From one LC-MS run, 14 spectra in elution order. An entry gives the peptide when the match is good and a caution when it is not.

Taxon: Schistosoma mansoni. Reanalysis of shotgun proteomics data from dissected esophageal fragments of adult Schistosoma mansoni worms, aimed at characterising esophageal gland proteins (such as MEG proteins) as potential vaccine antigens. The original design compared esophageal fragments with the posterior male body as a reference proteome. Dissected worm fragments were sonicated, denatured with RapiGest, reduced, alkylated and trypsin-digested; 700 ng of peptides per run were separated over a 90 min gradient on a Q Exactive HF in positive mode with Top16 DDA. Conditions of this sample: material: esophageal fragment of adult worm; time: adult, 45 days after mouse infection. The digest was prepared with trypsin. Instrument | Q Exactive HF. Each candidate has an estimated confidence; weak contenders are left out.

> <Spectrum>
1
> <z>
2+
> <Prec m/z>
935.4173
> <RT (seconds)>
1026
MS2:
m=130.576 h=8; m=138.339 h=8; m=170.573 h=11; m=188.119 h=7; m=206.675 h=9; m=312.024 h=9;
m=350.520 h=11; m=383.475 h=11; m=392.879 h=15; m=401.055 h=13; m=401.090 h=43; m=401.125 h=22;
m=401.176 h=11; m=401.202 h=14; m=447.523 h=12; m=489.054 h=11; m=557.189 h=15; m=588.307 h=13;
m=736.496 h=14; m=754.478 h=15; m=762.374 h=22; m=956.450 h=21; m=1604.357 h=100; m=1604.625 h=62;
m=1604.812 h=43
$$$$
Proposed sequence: TTAESDTHAGHSTGVEGGR
Match confidence: possible, 60%
Other contenders: something else (possible, 40%)
Peak labels:
m/z 401.18: y4-NH3
m/z 762.37: y8
m/z 956.45: y10

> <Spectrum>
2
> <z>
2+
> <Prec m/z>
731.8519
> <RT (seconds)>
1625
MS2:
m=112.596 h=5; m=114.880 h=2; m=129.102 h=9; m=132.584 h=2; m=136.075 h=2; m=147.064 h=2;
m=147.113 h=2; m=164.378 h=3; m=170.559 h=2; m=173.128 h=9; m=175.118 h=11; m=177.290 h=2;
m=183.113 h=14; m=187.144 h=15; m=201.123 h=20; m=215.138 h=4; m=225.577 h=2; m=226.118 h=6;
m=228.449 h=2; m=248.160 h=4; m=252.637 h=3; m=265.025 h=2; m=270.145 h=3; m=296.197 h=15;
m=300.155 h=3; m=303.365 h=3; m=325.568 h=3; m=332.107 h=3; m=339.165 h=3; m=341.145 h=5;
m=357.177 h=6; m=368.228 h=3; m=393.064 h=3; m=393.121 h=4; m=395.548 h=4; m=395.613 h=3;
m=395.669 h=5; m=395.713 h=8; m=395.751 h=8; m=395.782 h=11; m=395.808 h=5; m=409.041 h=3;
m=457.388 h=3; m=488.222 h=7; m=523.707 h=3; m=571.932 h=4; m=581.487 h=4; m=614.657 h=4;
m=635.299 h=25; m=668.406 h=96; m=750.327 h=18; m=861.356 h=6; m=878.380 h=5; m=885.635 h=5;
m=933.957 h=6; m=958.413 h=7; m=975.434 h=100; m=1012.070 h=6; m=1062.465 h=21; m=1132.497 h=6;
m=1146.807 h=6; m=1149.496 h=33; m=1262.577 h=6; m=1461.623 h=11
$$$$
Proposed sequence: none found

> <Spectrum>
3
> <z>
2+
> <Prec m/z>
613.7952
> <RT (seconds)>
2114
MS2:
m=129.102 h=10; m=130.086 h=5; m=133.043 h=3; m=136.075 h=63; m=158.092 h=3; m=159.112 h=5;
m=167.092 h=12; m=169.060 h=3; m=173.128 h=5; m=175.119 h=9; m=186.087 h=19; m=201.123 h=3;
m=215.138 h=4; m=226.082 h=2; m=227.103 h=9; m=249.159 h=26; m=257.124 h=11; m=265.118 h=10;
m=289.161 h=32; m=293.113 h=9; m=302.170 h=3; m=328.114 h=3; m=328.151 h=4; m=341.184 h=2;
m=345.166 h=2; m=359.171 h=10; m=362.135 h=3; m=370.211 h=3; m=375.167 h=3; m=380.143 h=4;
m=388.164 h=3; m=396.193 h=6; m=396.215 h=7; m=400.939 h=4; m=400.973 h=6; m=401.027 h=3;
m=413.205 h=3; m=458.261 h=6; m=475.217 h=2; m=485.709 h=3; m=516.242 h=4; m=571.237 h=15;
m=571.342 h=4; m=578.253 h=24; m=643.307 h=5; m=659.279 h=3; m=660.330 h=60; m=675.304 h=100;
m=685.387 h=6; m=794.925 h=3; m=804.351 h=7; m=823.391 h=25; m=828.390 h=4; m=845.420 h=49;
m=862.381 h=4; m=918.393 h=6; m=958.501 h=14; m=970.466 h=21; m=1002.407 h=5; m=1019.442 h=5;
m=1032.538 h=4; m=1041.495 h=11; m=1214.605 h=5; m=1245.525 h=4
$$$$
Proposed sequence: ANAFYPGTTER
Match confidence: likely, 75%
Other contenders: something else (unlikely, 25%)
Peak labels:
m/z 136.08: immonium Y
m/z 158.09: a2
m/z 169.06: b2-NH3
m/z 175.12: y1
m/z 186.09: b2
m/z 257.12: b3
m/z 643.31: y6-NH3
m/z 660.33: y6
m/z 823.39: y7
m/z 970.47: y8
m/z 1041.50: y9
Another precursor seems to contribute: YESLTPETNEPSSDNR, 3+, precursor 613.61. Ions: y2 289.16, b2 293.11, b3 380.14, y5 578.25, y6 675.30, y7 804.35, y8 918.39, y9 1019.44, y11 1245.53

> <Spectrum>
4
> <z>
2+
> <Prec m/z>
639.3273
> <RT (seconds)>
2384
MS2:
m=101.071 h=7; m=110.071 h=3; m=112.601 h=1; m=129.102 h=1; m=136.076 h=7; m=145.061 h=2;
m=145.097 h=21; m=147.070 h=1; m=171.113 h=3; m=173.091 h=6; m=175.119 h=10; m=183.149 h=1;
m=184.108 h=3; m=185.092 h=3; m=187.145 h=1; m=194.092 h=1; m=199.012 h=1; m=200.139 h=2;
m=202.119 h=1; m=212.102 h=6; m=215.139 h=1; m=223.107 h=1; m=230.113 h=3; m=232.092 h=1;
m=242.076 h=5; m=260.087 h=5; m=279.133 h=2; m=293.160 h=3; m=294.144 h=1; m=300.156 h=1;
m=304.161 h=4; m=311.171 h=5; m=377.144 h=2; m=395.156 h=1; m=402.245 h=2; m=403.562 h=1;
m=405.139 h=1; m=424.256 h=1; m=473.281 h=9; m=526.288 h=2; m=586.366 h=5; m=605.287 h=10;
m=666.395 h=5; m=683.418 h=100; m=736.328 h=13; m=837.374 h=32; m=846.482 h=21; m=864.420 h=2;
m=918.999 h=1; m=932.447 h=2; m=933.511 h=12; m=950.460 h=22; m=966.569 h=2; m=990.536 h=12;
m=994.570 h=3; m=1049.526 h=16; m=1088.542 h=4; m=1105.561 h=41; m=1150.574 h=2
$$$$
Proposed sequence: no peptide assigned
Seems to contain ions of: QTVLTMTAEER, 2+, precursor 639.82. Ions: y1 175.12, b2 230.11, y2 304.16, y5 605.29, y6 736.33, y7 837.37, y8 950.46, y9 1049.53, y10 1150.57

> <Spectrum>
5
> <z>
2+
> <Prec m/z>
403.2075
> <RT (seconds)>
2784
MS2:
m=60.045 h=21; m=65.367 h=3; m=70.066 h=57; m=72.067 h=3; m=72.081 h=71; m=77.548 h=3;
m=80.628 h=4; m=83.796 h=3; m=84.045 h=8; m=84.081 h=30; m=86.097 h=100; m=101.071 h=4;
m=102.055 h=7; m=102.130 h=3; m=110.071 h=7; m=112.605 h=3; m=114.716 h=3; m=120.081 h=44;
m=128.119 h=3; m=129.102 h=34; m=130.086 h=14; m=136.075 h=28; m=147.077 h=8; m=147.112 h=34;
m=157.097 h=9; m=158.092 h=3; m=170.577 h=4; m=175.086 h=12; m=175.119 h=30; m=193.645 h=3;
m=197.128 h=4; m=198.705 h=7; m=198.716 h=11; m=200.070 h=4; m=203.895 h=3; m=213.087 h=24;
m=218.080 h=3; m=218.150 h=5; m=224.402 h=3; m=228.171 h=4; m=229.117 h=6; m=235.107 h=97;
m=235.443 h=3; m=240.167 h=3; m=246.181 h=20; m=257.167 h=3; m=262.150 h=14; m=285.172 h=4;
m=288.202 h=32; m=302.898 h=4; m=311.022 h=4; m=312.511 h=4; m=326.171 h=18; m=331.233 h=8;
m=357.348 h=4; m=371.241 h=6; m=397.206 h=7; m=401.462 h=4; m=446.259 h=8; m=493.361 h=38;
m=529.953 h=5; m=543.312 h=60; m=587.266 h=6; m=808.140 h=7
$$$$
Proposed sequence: DFPDLAK
Match confidence: probable, 85%
Other contenders: something else (unlikely, 15%)
Peak labels:
m/z 70.07: immonium P
m/z 84.08: immonium K-NH3
m/z 86.10: immonium L/I
m/z 120.08: immonium F
m/z 129.10: y1-H2O
m/z 130.09: y1-NH3
m/z 147.11: y1
m/z 213.09: int(PD)
m/z 218.15: y2
m/z 229.12: int(DL)
m/z 235.11: a2
m/z 326.17: int(PDL)
m/z 331.23: y3
m/z 397.21: int(PDLA)
m/z 446.26: y4
m/z 543.31: y5

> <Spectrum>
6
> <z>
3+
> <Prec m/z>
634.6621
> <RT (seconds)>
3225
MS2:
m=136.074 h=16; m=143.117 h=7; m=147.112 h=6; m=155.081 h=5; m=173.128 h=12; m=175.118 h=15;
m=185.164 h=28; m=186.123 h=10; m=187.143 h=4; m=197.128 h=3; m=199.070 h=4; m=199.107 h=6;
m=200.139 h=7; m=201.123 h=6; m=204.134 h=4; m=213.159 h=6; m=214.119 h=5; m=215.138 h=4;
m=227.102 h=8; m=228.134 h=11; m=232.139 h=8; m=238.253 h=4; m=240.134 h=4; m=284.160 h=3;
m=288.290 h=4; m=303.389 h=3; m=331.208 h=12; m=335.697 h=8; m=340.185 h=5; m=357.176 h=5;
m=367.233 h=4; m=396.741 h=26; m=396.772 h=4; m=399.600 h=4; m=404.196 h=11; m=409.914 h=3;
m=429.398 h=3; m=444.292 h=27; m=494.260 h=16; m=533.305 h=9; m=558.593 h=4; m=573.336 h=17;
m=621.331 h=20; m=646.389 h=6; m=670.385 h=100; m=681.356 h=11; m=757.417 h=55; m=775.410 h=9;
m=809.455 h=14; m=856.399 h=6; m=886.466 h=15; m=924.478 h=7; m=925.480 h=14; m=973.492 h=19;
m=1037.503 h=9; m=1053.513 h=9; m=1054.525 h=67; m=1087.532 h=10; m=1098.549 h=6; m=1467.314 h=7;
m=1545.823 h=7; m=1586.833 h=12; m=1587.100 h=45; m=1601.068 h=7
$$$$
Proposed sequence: no peptide assigned
Seems to contain ions of: GSLTVNIENSESPELVGR, 3+, precursor 634.32. Ions: y1 175.12, y2 232.14, y3 331.21, y4 444.29, y5 573.34, y6 670.39, y7 757.42, y8 886.47, y9 973.49, y10 1087.53

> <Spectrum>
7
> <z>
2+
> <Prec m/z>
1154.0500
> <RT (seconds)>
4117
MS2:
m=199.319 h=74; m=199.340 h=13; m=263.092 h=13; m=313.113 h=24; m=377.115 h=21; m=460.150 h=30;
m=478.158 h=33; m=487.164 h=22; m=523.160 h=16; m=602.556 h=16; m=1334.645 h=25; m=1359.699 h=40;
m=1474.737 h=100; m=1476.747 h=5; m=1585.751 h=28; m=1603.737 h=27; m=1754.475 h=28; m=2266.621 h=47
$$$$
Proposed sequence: unassigned

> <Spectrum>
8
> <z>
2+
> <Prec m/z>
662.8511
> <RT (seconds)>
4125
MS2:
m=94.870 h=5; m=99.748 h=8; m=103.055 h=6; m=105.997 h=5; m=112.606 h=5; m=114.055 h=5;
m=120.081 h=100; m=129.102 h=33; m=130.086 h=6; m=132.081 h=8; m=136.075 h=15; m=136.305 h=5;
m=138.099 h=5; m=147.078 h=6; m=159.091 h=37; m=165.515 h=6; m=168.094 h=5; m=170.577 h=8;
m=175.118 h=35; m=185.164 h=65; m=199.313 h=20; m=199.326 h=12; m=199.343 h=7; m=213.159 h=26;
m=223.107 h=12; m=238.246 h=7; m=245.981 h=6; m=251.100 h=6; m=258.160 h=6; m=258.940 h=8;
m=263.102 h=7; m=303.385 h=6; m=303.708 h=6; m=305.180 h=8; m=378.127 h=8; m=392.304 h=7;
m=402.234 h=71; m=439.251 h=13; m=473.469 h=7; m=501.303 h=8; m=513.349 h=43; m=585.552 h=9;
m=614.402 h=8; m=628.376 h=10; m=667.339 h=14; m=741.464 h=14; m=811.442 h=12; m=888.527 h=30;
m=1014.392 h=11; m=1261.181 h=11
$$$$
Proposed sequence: IVWDYFVPSAK
Match confidence: likely, 75%
Other contenders: something else (unlikely, 25%)
Peak labels:
m/z 120.08: immonium F
m/z 129.10: y1-H2O
m/z 130.09: y1-NH3
m/z 136.08: immonium Y
m/z 159.09: immonium W
m/z 185.16: a2
m/z 213.16: b2
m/z 305.18: y3
m/z 402.23: y4
m/z 501.30: y5
m/z 811.44: y7

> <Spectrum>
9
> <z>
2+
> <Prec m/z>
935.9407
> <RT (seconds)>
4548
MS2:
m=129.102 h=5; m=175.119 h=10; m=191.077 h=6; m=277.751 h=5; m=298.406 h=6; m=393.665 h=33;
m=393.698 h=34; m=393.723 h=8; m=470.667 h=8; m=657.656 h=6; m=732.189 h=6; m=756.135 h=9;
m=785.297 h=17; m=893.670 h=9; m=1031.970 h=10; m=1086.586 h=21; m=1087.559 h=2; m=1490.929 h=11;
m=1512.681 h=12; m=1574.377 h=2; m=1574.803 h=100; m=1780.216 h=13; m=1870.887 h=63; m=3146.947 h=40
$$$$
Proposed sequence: not identified

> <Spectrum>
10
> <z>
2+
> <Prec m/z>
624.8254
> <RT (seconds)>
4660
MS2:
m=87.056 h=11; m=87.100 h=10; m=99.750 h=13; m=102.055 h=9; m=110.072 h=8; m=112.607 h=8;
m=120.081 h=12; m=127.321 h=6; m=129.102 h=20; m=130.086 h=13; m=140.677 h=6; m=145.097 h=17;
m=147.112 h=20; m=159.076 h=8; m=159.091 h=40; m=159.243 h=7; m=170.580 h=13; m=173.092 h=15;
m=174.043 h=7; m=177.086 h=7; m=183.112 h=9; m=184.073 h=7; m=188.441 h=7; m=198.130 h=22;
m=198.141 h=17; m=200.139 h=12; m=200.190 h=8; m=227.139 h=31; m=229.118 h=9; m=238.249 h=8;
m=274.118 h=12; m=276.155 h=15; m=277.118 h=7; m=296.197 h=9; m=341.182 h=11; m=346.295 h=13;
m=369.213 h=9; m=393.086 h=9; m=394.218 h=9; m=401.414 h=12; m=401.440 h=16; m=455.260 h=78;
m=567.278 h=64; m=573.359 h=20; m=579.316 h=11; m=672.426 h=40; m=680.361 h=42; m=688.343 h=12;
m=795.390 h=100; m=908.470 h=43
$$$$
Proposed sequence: no confident match

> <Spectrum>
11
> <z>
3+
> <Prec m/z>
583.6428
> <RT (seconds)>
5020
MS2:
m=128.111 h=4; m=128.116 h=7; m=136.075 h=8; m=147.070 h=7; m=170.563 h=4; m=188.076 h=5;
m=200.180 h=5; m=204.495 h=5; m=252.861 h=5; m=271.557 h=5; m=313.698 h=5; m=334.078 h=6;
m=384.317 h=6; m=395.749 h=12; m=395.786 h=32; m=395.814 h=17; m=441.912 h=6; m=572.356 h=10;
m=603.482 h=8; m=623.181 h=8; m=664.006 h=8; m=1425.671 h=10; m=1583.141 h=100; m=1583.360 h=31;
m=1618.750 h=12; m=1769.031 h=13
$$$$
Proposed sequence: not identified

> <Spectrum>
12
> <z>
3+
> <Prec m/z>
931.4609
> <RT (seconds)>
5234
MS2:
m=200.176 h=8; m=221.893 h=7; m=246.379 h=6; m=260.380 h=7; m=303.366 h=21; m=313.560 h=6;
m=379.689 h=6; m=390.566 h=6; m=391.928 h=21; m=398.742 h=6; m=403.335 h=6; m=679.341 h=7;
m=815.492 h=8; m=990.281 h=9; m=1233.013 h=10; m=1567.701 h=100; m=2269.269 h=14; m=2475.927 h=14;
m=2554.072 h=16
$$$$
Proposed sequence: no peptide assigned

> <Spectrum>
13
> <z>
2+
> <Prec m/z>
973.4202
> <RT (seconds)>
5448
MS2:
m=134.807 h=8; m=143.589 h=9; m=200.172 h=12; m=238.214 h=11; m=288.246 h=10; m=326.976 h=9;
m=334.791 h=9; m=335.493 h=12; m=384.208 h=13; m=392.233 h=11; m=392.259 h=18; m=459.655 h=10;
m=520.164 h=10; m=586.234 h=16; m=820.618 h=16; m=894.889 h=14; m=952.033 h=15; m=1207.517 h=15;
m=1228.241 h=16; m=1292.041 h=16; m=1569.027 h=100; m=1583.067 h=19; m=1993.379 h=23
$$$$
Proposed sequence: no reliable match

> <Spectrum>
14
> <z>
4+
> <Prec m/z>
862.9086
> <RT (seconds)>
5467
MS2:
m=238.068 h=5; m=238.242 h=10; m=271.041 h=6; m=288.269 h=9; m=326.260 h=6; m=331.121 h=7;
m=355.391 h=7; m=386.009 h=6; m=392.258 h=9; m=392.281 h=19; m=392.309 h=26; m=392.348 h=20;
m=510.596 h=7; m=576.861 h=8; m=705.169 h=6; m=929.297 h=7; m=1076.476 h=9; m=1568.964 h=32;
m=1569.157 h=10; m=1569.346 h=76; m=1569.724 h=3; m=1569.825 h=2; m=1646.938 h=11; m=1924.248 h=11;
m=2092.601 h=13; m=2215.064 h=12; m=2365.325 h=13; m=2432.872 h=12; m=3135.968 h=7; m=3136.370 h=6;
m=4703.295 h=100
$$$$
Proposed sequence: no confident match